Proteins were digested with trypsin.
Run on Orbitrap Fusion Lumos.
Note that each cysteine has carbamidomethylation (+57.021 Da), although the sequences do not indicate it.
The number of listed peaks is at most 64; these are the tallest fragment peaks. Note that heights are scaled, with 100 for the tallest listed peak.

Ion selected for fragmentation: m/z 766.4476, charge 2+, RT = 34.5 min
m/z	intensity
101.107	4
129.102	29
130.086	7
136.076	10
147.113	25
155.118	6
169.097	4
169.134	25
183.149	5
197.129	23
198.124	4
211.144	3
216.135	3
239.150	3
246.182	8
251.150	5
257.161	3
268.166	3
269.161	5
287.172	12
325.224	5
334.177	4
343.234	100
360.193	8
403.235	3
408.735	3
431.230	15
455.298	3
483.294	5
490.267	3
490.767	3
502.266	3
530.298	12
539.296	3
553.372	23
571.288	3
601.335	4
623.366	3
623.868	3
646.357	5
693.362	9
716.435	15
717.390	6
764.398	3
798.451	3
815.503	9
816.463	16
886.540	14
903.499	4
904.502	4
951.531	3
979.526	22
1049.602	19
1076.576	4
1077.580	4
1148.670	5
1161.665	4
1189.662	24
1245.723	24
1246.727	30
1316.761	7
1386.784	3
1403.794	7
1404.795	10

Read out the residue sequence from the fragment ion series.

Given a precursor m/z of 766.4476 and a charge of 2+, the neutral mass equals 1530.881 Da.

Series: y; read from: C-terminus; start: water plus a proton (19.018):
y1 147.113: +128.095 = K
y2 246.182: +99.069 = V
y3 343.234: +97.052 = P
y5 553.372: +210.138 = perhaps L/I + P (order unknown)
y6 716.435: +163.063 = Y
y7 815.503: +99.068 = V
y8 886.540: +71.037 = A
y9 1049.602: +163.062 = Y
y10 1148.670: +99.068 = V
y11 1245.723: +97.053 = P
y12 1316.761: +71.038 = A
y13 1403.794: +87.033 = S
Remaining mass between the last y ion and MH+: 128.09 = K

b fragments, read from the N-terminus, starting with one proton (1.007):
b2 216.135: +215.128 = perhaps K + S (order unknown)
b3 287.172: +71.037 = A
b5 483.294: +196.122 = perhaps P + V (order unknown)
b6 646.357: +163.063 = Y
b7 717.390: +71.033 = A
b8 816.463: +99.073 = V
b9 979.526: +163.063 = Y
b10 1076.576: +97.050 = P
b11 1189.662: +113.086 = L/I
Mass difference, last b ion to MH+ minus H2O: 324.22 = a gap, not read here

This spectrum was matched to KSAPVYAVYPIPVK, which has a computed mass of 1530.881 Da. Caveat: nothing in these steps tells L from I.

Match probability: 0.99
Annotated peaks:
147.113  y1
246.182  y2
343.234  y3
553.372  y5
716.435  y6
815.503  y7
886.540  y8
1049.602  y9
1148.670  y10
1245.723  y11
623.366  y11 2+
1316.761  y12
1403.794  y13
216.135  b2
287.172  b3
483.294  b5
646.357  b6
717.390  b7
816.463  b8
408.735  b8 2+
979.526  b9
490.267  b9 2+
1076.576  b10
1189.662  b11
129.102  y1-H2O
130.086  y1-NH3
325.224  y3-H2O
198.124  b2-H2O
269.161  b3-H2O
798.451  b8-H2O
101.107  a1
455.298  a5
951.531  a9
1161.665  a11
169.097  internal AP
169.134  internal PV-CO
183.149  internal PI-CO
197.129  internal PV
211.144  internal PI
268.166  internal APV
334.177  internal VYA
360.193  internal PVY
431.230  internal APVY
530.298  internal PVYAV
693.362  internal PVYAVY
136.076  Imm-Y
623.868  y11 2+ M+1
1077.580  b10 M+1
1246.727  y11 M+1
1404.795  y13 M+1